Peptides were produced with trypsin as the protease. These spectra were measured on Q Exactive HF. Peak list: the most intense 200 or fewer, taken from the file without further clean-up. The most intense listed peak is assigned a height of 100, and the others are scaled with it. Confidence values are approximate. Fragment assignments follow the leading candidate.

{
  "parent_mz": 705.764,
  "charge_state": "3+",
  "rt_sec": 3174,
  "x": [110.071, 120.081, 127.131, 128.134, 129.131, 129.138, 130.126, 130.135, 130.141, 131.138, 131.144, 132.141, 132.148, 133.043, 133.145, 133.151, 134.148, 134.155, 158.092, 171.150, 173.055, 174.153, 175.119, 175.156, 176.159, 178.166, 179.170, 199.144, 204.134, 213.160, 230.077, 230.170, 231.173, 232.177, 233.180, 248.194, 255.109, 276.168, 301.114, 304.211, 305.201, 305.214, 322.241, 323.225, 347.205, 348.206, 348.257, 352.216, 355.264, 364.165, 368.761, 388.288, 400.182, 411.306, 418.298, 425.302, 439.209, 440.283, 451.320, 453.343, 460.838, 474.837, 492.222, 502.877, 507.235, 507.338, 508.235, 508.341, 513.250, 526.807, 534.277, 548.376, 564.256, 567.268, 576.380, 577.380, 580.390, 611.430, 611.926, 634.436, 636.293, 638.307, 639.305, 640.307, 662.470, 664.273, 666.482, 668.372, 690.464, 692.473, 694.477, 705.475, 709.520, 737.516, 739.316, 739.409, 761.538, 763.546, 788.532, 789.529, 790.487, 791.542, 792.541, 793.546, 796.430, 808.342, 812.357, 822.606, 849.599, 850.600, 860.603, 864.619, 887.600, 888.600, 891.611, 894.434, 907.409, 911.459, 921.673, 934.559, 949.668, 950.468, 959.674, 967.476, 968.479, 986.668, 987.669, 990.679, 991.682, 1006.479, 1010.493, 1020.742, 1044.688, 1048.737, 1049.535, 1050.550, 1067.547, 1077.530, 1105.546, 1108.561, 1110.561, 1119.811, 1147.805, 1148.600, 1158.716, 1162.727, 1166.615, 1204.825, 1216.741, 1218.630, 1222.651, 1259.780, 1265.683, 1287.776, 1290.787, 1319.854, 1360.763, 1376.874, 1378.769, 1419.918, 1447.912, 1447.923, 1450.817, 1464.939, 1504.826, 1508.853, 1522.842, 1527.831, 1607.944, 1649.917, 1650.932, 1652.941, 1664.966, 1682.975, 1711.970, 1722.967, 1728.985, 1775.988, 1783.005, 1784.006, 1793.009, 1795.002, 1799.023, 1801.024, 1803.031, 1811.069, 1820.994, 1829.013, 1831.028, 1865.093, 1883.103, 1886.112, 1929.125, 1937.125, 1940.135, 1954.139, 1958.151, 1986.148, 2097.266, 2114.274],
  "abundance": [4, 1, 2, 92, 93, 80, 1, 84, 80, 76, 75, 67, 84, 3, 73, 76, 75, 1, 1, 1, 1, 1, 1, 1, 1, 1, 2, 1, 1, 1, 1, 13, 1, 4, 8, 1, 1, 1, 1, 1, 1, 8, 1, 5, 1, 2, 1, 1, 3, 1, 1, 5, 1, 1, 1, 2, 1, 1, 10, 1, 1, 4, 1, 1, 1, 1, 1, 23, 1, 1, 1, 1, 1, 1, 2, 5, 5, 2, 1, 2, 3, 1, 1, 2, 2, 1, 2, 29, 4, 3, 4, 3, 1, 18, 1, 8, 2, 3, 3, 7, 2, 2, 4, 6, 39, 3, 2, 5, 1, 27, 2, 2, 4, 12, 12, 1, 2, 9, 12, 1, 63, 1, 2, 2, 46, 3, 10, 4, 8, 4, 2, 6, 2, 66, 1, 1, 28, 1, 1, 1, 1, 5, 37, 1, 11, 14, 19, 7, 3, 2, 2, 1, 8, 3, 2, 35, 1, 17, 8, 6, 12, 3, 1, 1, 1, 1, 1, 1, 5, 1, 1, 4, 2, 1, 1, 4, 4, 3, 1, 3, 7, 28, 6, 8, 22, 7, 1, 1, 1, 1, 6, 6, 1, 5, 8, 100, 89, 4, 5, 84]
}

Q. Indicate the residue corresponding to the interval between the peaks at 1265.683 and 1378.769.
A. The gap equals 113.086 and corresponds to leucine or isoleucine (L/I), which has a residue mass of 113.084.

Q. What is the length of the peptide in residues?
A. Peptide length = 12 residues.

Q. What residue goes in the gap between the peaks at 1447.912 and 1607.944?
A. Measured gap 160.032 versus residue mass 160.031: a match to cysteine (C) with carbamidomethylation.

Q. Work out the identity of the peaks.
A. 129.131: reporter ion; 128.134: reporter ion; 132.148: reporter ion; 130.135: reporter ion; 130.141: reporter ion; 129.138: reporter ion; 133.151: reporter ion; 131.138: reporter ion; 134.148: reporter ion; 131.144: reporter ion; 133.145: reporter ion; 132.141: reporter ion; 1048.737: b4; 949.668: b3; 968.479: y7; 796.430: y5; 1147.805: b5; 1319.854: b7; 668.372: y3; 1067.547: y8; 850.600: b2; 508.341: y2; 1166.615: y9; 737.516: b1; 1376.874: b8; 921.673: a3; 1447.912: b9; 451.320: y1; 911.459: y6; 305.214: whole tag; 1265.683: y10; 739.409: y4; 1378.769: y11; 1204.825: b6; 1419.918: a9; 1020.742: a4; 1119.811: a5; 822.606: a2; 1607.944: b10; 133.043: C(cam) immonium; 1664.966: b11; 127.131: reporter ion; 1148.600: y9-H2O; 950.468: y7-H2O; 709.520: a1; 301.114: GDGA internal; 894.434: y6-NH3; 1049.535: y8-H2O; 134.155: reporter ion; 534.277: y8^2; 230.077: GDG internal; 213.160: LV internal; 173.055: GD internal; 199.144: VV internal; 1360.763: y11-H2O; 171.150: VV-CO internal

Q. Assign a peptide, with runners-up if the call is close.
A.
1. (+304.21)-K(+304.21)LVVVGDGAC(+57.02)GK(+304.21)	99%

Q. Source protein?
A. Rho-related GTP-binding protein RhoB (Rhob, P62747), residues 7 to 18.

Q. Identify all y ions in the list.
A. y1, y2, y3, y4, y5, y6, y7, y8, y9, y10 and y11.

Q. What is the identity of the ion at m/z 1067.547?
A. You are looking at y8 at m/z 1067.547, which corresponds to the last 8 residues (VGDGACGK), charge 1+.